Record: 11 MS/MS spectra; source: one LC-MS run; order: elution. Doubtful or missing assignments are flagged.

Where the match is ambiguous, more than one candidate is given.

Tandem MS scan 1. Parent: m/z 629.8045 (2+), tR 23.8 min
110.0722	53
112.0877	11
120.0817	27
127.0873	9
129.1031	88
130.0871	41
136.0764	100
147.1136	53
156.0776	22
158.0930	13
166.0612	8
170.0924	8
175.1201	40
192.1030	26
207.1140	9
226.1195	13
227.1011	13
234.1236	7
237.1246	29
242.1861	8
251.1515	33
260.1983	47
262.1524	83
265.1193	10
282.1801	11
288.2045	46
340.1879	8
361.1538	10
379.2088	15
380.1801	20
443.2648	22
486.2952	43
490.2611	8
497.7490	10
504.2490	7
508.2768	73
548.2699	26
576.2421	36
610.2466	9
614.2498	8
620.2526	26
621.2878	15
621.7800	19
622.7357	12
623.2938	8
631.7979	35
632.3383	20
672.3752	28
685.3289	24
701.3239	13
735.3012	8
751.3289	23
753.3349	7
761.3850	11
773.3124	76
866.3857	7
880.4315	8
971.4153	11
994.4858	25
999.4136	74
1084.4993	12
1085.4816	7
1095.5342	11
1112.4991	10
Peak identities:
* 147.1136 = y1
* 260.1983 = y2
* 508.2768 = y4
* 994.4858 = y8
* 497.7490 = y8(2+)
* 1095.5342 = y9
* 548.2699 = y9(2+)
* 265.1193 = b2
* 751.3289 = b6
* 999.4136 = b8
* 1112.4991 = b9
* 129.1031 = y1-H2O
* 130.0871 = y1-NH3
* 242.1861 = y2-H2O
* 490.2611 = y4-H2O
* 361.1538 = b3-H2O
* 237.1246 = a2
* 971.4153 = a8
* 1084.4993 = a9
* 621.2878 = precursor-NH3(2+)
* 136.0764 = imm(Y)
Match: YTNKEDPELK with a sodium ion in place of a proton (+21.982 Da) (unlocalised)
Probability: 0.90

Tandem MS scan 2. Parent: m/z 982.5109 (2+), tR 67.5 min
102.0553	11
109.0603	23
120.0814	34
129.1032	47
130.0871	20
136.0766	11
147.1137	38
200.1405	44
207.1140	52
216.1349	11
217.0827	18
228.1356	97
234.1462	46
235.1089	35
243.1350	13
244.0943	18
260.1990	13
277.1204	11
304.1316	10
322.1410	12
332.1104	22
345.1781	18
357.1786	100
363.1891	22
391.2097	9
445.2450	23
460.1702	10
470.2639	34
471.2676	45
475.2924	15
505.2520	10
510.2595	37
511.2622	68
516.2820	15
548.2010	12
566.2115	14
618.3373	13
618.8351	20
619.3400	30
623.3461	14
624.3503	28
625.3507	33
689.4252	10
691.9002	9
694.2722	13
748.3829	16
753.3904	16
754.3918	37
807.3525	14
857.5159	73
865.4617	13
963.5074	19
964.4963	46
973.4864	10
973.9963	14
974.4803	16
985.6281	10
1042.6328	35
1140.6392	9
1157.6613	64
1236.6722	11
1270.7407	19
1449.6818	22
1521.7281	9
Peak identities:
* 147.1137 = y1
* 260.1990 = y2
* 475.2924 = y4
* 689.4252 = y6
* 857.5159 = y8
* 1042.6328 = y10
* 1157.6613 = y11
* 1270.7407 = y12
* 865.4617 = y16(2+)
* 235.1089 = b2
* 322.1410 = b3
* 566.2115 = b5
* 694.2722 = b6
* 807.3525 = b7
* 129.1032 = y1-H2O
* 130.0871 = y1-NH3
* 1140.6392 = y11-NH3
* 304.1316 = b3-H2O
* 548.2010 = b5-H2O
* 207.1140 = a2
* 973.9963 = precursor-NH3(2+)
* 332.1104 = internal SED
* 357.1786 = internal DQL
* 460.1702 = internal SEDQ
* 102.0553 = imm(E)
* 120.0814 = imm(F)
Match: SFSEDQLN[Deamidated]GKPATLNTIK
Probability: 0.99

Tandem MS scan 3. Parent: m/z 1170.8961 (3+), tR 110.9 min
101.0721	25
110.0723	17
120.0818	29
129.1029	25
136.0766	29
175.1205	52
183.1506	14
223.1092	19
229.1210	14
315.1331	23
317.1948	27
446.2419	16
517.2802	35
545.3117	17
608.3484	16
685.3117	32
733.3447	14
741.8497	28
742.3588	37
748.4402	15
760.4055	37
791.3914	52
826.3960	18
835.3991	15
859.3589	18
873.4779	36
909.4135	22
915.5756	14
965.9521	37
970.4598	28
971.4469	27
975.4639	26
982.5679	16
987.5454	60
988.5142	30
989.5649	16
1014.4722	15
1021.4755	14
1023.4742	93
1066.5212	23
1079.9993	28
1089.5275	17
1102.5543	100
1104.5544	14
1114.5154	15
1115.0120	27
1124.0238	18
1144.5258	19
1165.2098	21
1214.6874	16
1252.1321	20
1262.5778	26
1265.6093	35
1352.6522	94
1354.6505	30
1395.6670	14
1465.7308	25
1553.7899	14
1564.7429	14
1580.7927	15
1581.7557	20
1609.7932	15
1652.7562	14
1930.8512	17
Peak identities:
* 175.1205 = y1
* 317.1948 = y3
* 446.2419 = y4
* 545.3117 = y5
* 760.4055 = y7
* 873.4779 = y8
* 988.5142 = y9
* 1102.5543 = y10
* 1265.6093 = y11
* 1352.6522 = y12
* 1465.7308 = y13
* 1580.7927 = y14
* 229.1210 = b2
* 859.3589 = b7
* 685.3117 = b11(2+)
* 741.8497 = b12(2+)
* 1581.7557 = b13
* 791.3914 = b13(2+)
* 965.9521 = b16(2+)
* 1023.4742 = b17(2+)
* 1079.9993 = b18(2+)
* 733.3447 = b12-NH3(2+)
* 1564.7429 = b13-NH3
* 826.3960 = b14-NH3(2+)
* 1014.4722 = b17-H2O(2+)
* 1114.5154 = b19-H2O(2+)
* 1115.0120 = b19-NH3(2+)
* 1165.2098 = precursor-NH3(3+)
* 101.0721 = imm(Q)
* 110.0723 = imm(H)
* 120.0818 = imm(F)
* 136.0766 = imm(Y)
Match: LDSYENHQRPELVSFDDISYNN[Deamidated]LSQVEAAR
Probability: 0.95

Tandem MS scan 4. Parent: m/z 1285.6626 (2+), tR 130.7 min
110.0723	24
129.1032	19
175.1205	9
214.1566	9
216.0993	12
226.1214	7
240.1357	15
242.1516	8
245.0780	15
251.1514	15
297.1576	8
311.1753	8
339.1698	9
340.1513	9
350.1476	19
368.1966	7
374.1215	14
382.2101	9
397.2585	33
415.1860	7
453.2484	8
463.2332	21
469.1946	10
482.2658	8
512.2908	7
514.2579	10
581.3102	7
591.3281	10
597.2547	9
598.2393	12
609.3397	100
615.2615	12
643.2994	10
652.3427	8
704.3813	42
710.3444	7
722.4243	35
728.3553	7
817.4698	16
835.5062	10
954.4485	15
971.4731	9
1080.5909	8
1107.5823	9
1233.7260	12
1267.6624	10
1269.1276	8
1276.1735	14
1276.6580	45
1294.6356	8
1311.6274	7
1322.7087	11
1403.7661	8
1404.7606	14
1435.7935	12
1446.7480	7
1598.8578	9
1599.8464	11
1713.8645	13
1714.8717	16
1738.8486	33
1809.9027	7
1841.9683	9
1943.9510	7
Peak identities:
* 397.2585 = y3
* 512.2908 = y4
* 609.3397 = y5
* 722.4243 = y6
* 835.5062 = y7
* 1080.5909 = y9
* 1322.7087 = y11
* 1435.7935 = y12
* 1598.8578 = y13
* 1713.8645 = y14
* 1841.9683 = y15
* 242.1516 = b2
* 615.2615 = b5
* 728.3553 = b6
* 971.4731 = b8
* 129.1032 = y1-H2O
* 591.3281 = y5-H2O
* 339.1698 = b3-H2O
* 340.1513 = b3-NH3
* 469.1946 = b4-NH3
* 597.2547 = b5-H2O
* 598.2393 = b5-NH3
* 710.3444 = b6-H2O
* 954.4485 = b8-NH3
* 1943.9510 = b16-NH3
* 214.1566 = a2
* 1276.1735 = precursor-H2O(2+)
* 1276.6580 = precursor-NH3(2+)
* 245.0780 = internal DE
* 251.1514 = internal HL
* 350.1476 = internal PDH
* 374.1215 = internal DEE
* 463.2332 = internal LPDH
* 110.0723 = imm(H)
* 1714.8717 = y14 iso1
Match: QLDEELKDYLNQNMILPDHLK via the M+1 peak
Probability: 0.99

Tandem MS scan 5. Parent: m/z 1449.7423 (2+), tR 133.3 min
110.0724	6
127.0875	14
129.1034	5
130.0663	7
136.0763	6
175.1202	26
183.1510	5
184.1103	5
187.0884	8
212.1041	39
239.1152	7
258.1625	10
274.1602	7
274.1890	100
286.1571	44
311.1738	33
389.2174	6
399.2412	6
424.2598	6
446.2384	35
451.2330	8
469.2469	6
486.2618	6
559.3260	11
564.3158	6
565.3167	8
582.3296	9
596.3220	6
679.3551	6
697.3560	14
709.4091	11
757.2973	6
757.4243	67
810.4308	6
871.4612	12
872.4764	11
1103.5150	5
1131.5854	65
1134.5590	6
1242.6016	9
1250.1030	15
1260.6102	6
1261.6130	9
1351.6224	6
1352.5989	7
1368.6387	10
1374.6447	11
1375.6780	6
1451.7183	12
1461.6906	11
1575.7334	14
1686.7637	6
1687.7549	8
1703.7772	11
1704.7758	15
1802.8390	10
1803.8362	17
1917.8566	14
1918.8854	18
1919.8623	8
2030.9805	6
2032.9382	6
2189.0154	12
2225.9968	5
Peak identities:
* 175.1202 = y1
* 274.1890 = y2
* 389.2174 = y3
* 446.2384 = y4
* 559.3260 = y5
* 757.4243 = y7
* 871.4612 = y8
* 1131.5854 = y10
* 1260.6102 = y11
* 1461.6906 = y13
* 1575.7334 = y14
* 1704.7758 = y15
* 1803.8362 = y16
* 1918.8854 = y17
* 286.1571 = b2
* 399.2412 = b3
* 709.4091 = b6
* 1242.6016 = y11-H2O
* 1686.7637 = y15-H2O
* 1687.7549 = y15-NH3
* 258.1625 = a2
* 184.1103 = internal PN-CO
* 212.1041 = internal PN
* 311.1738 = internal PNV
* 424.2598 = internal LPNV
* 582.3296 = internal PNVGTL
* 136.0763 = imm(Y)
* 1261.6130 = y11 iso1
Match: VWLPNVGTLDVQ[Deamidated]NSNEPYNPTIGDVR
Probability: 0.45
Other possibilities: VWLPNVGTLDVQNSNEPYNPTIGDVR via the M+1 peak (prob. 0.40)
The extra dalton could be deamidation or an isotope peak.

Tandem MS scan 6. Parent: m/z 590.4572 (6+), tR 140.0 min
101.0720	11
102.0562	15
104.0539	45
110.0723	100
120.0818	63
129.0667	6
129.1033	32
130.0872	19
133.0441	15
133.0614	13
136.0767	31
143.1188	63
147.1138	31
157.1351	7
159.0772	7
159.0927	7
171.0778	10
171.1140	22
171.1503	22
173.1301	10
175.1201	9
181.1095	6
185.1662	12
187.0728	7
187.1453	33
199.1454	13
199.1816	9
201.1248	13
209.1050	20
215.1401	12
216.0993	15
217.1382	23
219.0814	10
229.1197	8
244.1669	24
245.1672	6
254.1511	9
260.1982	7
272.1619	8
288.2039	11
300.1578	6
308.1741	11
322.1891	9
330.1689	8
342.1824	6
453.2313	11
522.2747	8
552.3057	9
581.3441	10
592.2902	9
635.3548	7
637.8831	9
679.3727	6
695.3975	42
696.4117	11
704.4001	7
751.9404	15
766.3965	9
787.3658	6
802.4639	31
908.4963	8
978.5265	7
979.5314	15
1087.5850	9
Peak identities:
* 147.1138 = y1
* 260.1982 = y2
* 696.4117 = y6
* 1087.5850 = y9
* 453.2313 = b4
* 552.3057 = b5
* 766.3965 = b7
* 129.1033 = y1-H2O
* 130.0872 = y1-NH3
* 217.1382 = a2
* 254.1511 = internal TLG-H2O
* 272.1619 = internal TLG
* 300.1578 = internal IDA
* 308.1741 = internal AHV
* 322.1891 = internal IAH
* 102.0562 = imm(E)
* 104.0539 = imm(M)
* 110.0723 = imm(H)
* 120.0818 = imm(F)
* 133.0441 = imm(C(cam))
* 136.0767 = imm(Y)
Match: MIAHVVDMDC[Carbamidomethyl]GEFIHTLGDAHVYLDHIDALK via the M+2 peak
Probability: 0.60

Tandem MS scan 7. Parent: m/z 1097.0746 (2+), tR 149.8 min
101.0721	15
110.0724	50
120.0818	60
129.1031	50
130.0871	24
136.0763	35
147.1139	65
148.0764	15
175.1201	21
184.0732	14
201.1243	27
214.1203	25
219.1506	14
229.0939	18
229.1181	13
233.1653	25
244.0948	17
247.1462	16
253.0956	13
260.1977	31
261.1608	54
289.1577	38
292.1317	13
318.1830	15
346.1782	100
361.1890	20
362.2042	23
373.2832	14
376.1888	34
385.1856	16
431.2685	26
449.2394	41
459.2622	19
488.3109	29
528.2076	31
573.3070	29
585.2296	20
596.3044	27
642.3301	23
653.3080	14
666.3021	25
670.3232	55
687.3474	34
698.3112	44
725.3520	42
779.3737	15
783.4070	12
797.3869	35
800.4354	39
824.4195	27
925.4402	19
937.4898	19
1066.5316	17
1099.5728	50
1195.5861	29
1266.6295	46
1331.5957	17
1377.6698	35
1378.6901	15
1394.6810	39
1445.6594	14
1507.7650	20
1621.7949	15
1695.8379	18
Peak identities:
* 147.1139 = y1
* 260.1977 = y2
* 373.2832 = y3
* 488.3109 = y4
* 528.2076 = b5
* 585.2296 = b6
* 698.3112 = b7
* 797.3869 = b8
* 925.4402 = b9
* 1331.5957 = b12
* 666.3021 = b12(2+)
* 129.1031 = y1-H2O
* 130.0871 = y1-NH3
* 779.3737 = b8-H2O
* 670.3232 = a7
* 376.1888 = internal DIF
* 101.0721 = imm(Q)
* 110.0724 = imm(H)
* 120.0818 = imm(F)
* 136.0763 = imm(Y)
Match: STSHDGLVQYQDIFIDIIK via the M+1 peak
Probability: 0.99

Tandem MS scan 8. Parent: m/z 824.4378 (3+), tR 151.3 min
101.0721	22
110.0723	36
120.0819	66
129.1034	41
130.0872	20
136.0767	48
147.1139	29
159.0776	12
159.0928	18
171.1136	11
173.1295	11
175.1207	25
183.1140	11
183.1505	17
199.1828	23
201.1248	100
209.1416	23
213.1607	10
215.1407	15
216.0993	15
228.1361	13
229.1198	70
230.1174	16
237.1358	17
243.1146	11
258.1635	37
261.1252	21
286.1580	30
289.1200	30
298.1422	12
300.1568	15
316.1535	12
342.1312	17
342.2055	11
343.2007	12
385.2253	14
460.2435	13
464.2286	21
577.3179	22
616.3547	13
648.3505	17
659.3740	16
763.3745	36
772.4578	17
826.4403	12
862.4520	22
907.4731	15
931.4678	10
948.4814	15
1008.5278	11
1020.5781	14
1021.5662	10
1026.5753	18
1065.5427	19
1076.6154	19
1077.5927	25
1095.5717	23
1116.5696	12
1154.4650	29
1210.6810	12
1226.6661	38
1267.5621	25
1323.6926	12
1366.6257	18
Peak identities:
* 147.1139 = y1
* 1026.5753 = y9
* 1210.6810 = y11
* 907.4731 = y16(2+)
* 229.1198 = b2
* 342.2055 = b3
* 129.1034 = y1-H2O
* 130.0872 = y1-NH3
* 201.1248 = a2
* 298.1422 = internal LDS-H2O
* 316.1535 = internal LDS
* 110.0723 = imm(H)
* 120.0819 = imm(F)
Match: DLLDSLDNFNLALGHVKEDTLK via the M+1 peak
Probability: 0.80

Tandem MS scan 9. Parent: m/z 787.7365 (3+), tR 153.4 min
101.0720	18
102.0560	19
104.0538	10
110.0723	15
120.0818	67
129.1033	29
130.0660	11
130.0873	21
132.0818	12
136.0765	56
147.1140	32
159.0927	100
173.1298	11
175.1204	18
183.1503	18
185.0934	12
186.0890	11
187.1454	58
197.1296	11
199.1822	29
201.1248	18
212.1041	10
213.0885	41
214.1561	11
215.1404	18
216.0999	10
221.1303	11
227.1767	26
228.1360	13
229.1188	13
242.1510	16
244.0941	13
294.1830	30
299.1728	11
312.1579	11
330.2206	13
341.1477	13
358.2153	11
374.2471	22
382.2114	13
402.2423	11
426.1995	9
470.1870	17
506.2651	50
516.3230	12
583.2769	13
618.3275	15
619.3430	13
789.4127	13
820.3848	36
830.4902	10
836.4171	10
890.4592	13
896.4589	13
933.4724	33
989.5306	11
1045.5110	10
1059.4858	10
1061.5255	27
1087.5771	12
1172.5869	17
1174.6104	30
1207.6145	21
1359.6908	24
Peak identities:
* 147.1140 = y1
* 294.1830 = y2
* 506.2651 = y4
* 619.3430 = y5
* 896.4589 = y7
* 1207.6145 = y10
* 227.1767 = b2
* 129.1033 = y1-H2O
* 130.0873 = y1-NH3
* 836.4171 = b8-H2O
* 199.1822 = a2
* 312.1579 = internal PDV
* 341.1477 = internal PNE
* 426.1995 = internal PDVN
* 583.2769 = internal PNEEI
* 102.0560 = imm(E)
* 120.0818 = imm(F)
* 136.0765 = imm(Y)
* 159.0927 = imm(W)
Match: ILGTPNEEIWPDVNYLPDFK via the M+1 peak
Probability: 0.90

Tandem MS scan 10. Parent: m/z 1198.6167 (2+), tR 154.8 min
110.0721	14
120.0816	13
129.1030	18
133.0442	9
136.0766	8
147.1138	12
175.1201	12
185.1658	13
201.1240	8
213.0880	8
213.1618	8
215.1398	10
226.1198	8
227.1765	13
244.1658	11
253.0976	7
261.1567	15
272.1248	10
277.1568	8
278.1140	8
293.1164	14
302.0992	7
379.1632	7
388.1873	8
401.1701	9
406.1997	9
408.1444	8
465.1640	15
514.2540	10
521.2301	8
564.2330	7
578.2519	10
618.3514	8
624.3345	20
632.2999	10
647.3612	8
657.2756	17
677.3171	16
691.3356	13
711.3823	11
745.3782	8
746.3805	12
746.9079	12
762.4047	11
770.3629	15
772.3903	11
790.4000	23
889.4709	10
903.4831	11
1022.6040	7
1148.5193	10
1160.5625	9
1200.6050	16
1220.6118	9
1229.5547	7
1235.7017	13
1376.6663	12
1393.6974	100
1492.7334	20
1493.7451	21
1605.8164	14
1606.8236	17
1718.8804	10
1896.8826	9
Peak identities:
* 147.1138 = y1
* 624.3345 = y5
* 1393.6974 = y12
* 1492.7334 = y13
* 1605.8164 = y14
* 213.1618 = b2
* 514.2540 = b5
* 677.3171 = b6
* 790.4000 = b7
* 903.4831 = b8
* 129.1030 = y1-H2O
* 1376.6663 = y12-NH3
* 772.3903 = b7-H2O
* 185.1658 = a2
* 762.4047 = a7
* 272.1248 = internal VGD
* 302.0992 = internal GDE
* 379.1632 = internal TNY
* 388.1873 = internal EYL-H2O
* 401.1701 = internal VGDE
* 406.1997 = internal EYL
* 408.1444 = internal DEY
* 465.1640 = internal GDEY
* 521.2301 = internal DEYL
* 657.2756 = internal PTAEEE
* 136.0766 = imm(Y)
* 1493.7451 = y13 iso1
* 1606.8236 = y14 iso1
Match: LVGDEYLLVPTAEEEITNYVK via the M+1 peak
Probability: 0.90

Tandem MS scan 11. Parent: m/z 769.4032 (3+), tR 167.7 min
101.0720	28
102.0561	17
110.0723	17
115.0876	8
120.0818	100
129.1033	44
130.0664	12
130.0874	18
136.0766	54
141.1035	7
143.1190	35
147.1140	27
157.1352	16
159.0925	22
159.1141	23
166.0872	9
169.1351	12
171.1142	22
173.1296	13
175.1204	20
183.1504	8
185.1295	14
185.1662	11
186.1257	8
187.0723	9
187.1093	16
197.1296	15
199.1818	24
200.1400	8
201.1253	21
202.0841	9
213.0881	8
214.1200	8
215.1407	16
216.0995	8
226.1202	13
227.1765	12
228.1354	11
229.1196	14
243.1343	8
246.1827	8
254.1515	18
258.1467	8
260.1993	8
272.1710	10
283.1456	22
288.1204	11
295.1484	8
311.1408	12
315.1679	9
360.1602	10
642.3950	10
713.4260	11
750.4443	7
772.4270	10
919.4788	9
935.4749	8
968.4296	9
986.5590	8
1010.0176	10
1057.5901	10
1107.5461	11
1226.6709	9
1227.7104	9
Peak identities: none made
Match: not identified

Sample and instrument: Organism of origin: Candida albicans. Sample details: material: isolated mitochondria; extract: FASP trypsin digest. The digest was prepared with trypsin. Fragmentation was carried out by HCD, with LTQ Orbitrap Elite as the instrument.